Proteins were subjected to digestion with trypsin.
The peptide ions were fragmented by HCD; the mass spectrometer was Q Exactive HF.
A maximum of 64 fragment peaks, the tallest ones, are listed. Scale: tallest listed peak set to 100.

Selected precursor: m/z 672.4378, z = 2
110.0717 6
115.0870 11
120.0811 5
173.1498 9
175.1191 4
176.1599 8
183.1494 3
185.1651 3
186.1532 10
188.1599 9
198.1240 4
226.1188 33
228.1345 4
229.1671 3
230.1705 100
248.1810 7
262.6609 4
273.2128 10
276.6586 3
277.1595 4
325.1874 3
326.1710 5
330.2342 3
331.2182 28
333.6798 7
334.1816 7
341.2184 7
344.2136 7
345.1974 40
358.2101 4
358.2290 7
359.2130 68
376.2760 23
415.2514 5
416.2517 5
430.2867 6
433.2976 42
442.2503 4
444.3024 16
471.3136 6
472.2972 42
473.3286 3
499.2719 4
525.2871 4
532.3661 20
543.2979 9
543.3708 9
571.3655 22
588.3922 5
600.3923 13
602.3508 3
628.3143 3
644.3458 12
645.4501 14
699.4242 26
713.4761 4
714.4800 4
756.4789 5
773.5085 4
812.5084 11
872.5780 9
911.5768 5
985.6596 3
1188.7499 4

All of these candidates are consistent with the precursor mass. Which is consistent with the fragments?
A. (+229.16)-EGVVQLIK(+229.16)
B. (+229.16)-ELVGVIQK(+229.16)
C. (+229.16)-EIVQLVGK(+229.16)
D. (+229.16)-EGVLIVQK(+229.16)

Best fit: C
The b and y ion matches total 3 for A, 7 for B, 13 for C and 3 for D.

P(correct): 99%
Peak assignments: y1 = 376.28 | y2 = 433.30 | y3 = 532.37 | y4 = 645.45 | y5 = 773.51 | y6 = 872.58 | y7 = 985.66 | b1 = 359.21 | b2 = 472.30 | b3 = 571.37 | b4 = 699.42 | b5 = 812.51 | b6 = 911.58 | y5-NH3 = 756.48 | a1 = 331.22 | a2 = 444.30 | a3 = 543.37 | VQ internal = 228.13 | IVQ internal = 341.22 | tag ion = 230.17